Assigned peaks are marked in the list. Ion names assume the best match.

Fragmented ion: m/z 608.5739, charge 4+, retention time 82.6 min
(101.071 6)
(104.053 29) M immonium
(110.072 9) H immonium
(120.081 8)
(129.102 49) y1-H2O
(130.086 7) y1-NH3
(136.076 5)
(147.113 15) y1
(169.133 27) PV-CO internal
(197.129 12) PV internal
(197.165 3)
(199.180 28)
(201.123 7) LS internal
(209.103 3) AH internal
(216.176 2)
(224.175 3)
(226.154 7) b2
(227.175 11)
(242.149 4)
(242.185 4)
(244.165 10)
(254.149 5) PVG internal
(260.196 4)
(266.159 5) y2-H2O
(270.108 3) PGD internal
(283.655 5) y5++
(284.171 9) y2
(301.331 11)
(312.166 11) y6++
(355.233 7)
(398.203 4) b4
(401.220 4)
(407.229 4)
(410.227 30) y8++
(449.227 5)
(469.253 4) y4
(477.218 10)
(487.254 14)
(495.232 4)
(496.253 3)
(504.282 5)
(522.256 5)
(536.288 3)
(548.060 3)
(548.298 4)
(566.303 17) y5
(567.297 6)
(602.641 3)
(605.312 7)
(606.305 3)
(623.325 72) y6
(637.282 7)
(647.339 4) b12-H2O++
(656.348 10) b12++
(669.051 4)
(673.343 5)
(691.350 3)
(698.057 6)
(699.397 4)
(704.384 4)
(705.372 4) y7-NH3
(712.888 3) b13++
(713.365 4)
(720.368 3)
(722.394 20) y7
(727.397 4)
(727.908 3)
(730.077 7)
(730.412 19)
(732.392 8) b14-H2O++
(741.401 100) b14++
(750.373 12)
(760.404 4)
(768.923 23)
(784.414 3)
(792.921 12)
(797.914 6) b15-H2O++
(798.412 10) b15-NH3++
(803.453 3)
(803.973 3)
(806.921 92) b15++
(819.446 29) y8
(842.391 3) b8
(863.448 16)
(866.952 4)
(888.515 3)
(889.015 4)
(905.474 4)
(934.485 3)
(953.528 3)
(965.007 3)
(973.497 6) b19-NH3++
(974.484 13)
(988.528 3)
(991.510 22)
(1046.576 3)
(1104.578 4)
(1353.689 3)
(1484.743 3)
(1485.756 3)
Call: KPGDLSDELRISLGMPVGPNAHK (prob. 99%)
Modifications: none | Chemical formula: C105H175N31O33S | Precursor error: -1.0 ppm | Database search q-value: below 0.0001 | Protein: Splicing factor 3B subunit 2 (Sf3b2, Q3UJB0) | Species: Mus musculus | Neutral mass: 2430.266 Da | Stretches of unproven order: K1-P2, G3-D4, L5-E8, L9-S12, N20-A21
Another precursor seems to contribute: IIQLLDDYPK [z=2] - 227.175 [b2], 244.165 [y2], 355.233 [b3], 407.229 [y3], 522.256 [y4], 637.282 [y5], 863.448 [y7], 991.510 [y8]

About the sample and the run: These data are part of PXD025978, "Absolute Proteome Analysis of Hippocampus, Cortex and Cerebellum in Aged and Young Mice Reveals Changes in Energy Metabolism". The sample derives from Mus musculus. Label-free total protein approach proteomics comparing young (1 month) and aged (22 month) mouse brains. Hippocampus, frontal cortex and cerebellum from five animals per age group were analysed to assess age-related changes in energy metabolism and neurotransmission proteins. Recorded for this sample: strain: C57BL/10J; extract: SDS lysate, MED FASP LysC and trypsin digest. Enzyme: trypsin. For these measurements the instrument was Q Exactive HF and fragmentation was done by HCD.